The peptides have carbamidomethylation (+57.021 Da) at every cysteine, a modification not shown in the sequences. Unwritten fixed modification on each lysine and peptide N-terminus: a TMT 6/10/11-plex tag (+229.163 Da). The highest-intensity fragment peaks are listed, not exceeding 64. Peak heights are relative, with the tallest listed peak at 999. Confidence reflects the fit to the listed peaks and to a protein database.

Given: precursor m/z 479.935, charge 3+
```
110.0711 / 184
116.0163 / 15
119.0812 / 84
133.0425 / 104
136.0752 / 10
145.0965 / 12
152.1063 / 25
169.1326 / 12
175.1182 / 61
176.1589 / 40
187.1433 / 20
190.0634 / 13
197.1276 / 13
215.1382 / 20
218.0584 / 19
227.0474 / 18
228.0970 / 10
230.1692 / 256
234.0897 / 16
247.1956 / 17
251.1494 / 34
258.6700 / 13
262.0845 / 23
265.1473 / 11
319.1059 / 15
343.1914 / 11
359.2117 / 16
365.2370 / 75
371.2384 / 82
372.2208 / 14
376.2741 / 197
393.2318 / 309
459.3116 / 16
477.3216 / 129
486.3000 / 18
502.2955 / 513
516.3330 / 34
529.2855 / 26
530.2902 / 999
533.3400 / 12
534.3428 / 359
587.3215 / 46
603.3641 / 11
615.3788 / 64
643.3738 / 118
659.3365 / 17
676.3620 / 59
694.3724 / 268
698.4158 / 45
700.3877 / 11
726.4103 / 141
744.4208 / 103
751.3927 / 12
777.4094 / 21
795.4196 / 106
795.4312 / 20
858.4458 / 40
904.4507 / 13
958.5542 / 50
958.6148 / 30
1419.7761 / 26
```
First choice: YHLTCGTK, 99%
Modified residues: only the fixed ones; Share of listed intensity explained: 84%; Backbone bonds with an ion: 7 of 7; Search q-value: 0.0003; Protein: Uncharacterized protein (NEMVEDRAFT_v1g211581, A7SFR8); Protein positions: 166-173; Species: Nematostella vectensis; Stretches of unproven order: none
Peak labels:
```
110.0711 / 184 <imm H>
116.0163 / 15 <unassigned>
119.0812 / 84 <unassigned>
133.0425 / 104 <imm C(cam)>
136.0752 / 10 <imm Y>
145.0965 / 12 <unassigned>
152.1063 / 25 <unassigned>
169.1326 / 12 <unassigned>
175.1182 / 61 <unassigned>
176.1589 / 40 <unassigned>
187.1433 / 20 <int LT-CO>
190.0634 / 13 <int CG-CO>
197.1276 / 13 <int LT-H2O>
215.1382 / 20 <int LT>
218.0584 / 19 <int CG>
227.0474 / 18 <unassigned>
228.0970 / 10 <unassigned>
230.1692 / 256 <whole tag>
234.0897 / 16 <int TC-CO>
247.1956 / 17 <unassigned>
251.1494 / 34 <int HL>
258.6700 / 13 <y3-H2O(2+)>
262.0845 / 23 <int TC>
265.1473 / 11 <unassigned>
319.1059 / 15 <int TCG>
343.1914 / 11 <unassigned>
359.2117 / 16 <unassigned>
365.2370 / 75 <a1>
371.2384 / 82 <unassigned>
372.2208 / 14 <unassigned>
376.2741 / 197 <y1>
393.2318 / 309 <b1>
459.3116 / 16 <y2-H2O>
477.3216 / 129 <y2>
486.3000 / 18 <unassigned>
502.2955 / 513 <a2>
516.3330 / 34 <y3-H2O>
529.2855 / 26 <unassigned>
530.2902 / 999 <b2>
533.3400 / 12 <unassigned>
534.3428 / 359 <y3>
587.3215 / 46 <unassigned>
603.3641 / 11 <unassigned>
615.3788 / 64 <a3>
643.3738 / 118 <b3>
659.3365 / 17 <unassigned>
676.3620 / 59 <y4-H2O>
694.3724 / 268 <y4>
698.4158 / 45 <unassigned>
700.3877 / 11 <unassigned>
726.4103 / 141 <b4-H2O>
744.4208 / 103 <b4>
751.3927 / 12 <unassigned>
777.4094 / 21 <y5-H2O>
795.4196 / 106 <y5>
795.4312 / 20 <unassigned>
858.4458 / 40 <unassigned>
904.4507 / 13 <b5>
958.5542 / 50 <unassigned>
958.6148 / 30 <unassigned>
1419.7761 / 26 <unassigned>
```

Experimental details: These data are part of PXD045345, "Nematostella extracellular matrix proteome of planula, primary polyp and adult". The sample derives from Nematostella vectensis. Experimental condition: material: decellularized mesoglea (extracellular matrix). Proteolysis: trypsin. MS used: Q Exactive.